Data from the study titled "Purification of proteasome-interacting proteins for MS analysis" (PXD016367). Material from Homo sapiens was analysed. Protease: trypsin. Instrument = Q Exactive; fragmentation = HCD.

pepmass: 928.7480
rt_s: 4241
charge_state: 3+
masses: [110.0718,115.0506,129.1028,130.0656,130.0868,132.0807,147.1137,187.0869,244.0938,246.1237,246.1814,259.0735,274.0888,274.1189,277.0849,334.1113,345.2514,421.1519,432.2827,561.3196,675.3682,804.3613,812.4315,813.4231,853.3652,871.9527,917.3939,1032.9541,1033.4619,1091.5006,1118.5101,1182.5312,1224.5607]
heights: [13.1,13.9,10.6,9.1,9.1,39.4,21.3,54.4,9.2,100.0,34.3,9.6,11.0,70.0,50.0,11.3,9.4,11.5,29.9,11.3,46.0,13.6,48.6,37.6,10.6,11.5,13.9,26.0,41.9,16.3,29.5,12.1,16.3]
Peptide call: SWM[Oxidation]EGLTLQDYSEHC[Trioxidation]KHNESVVK 0.80
Precursor neutral mass: 2783.222 Da
Explained peaks: 246.1237 a2, 274.1189 b2, 277.0849 internal M[Oxidation]E, 812.4315 y7, 675.3682 y6, 1033.4619 y17++ M+1, 246.1814 y2, 432.2827 y4, 1032.9541 y17++, 147.1137 y1, 1091.5006 y9, 917.3939 y15-NH3++, 804.3613 y13++, 110.0718 H immonium, 1182.5312 y20++, 421.1519 b3, 561.3196 y5, 129.1028 y1-H2O, 853.3652 y14-NH3++, 259.0735 internal M[Oxidation]E-H2O, 345.2514 y3, 244.0938 internal QD, 130.0868 y1-NH3